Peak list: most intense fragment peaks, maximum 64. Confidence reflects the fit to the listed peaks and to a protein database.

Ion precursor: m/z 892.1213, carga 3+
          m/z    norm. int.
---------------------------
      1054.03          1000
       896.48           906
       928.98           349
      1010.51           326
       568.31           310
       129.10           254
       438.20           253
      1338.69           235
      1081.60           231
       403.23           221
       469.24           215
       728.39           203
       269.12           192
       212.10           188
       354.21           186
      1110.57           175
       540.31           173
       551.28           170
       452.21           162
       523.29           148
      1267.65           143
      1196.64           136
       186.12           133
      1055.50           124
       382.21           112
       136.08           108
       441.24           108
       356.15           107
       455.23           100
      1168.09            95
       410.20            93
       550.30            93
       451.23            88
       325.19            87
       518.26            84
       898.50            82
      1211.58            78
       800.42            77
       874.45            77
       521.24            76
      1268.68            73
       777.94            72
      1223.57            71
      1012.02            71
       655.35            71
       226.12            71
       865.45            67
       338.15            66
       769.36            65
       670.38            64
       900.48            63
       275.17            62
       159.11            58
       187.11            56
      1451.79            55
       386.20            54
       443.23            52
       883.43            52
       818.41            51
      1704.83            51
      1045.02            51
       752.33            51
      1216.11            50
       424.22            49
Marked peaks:
- 275.17: y3
- 403.23: y4
- 518.26: y5
- 728.39: y7
- 896.48: y9
- 1081.60: y11
- 1196.64: y12
- 1267.65: y13
- 1338.69: y14
- 1451.79: y15
- 900.48: y18++
- 928.98: y19++
- 1010.51: y20++
- 1054.03: y21++
- 1110.57: y22++
- 1216.11: y24++
- 187.11: b2
- 455.23: b5
- 568.31: b6
- 655.35: b7
- 818.41: b8
- 1223.57: b12
- 129.10: y1-H2O
- 386.20: y4-NH3
- 1045.02: y21-H2O++
- 226.12: b3-H2O
- 438.20: b5-NH3
- 550.30: b6-H2O
- 551.28: b6-NH3
- 159.11: a2
- 540.31: a6
- 186.12: int. GK
- 212.10: int. PN
- 269.12: int. GPN
- 325.19: int. PNI
- 354.21: int. GKPA
- 382.21: int. GPNI
- 136.08: Y immonium
Best candidate: VSGPNISYGANYIAADGKPAPIDQGAK, almost certain
Elemental formula: C118H184N32O39
Precursor mass error: +0.8 ppm
Matched intensity: 76%
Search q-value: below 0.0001
Neutral mass: 2673.342 Da
Stretches of unproven order: V1-S2, P4-N5, A10-Y12, G17-K18, P19-A20, P21-I22, G25-K27

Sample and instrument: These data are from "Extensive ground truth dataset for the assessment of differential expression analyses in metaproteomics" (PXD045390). The proteins were cleaved with trypsin. Acquisition details: instrument Orbitrap Exploris 480, fragmentation HCD.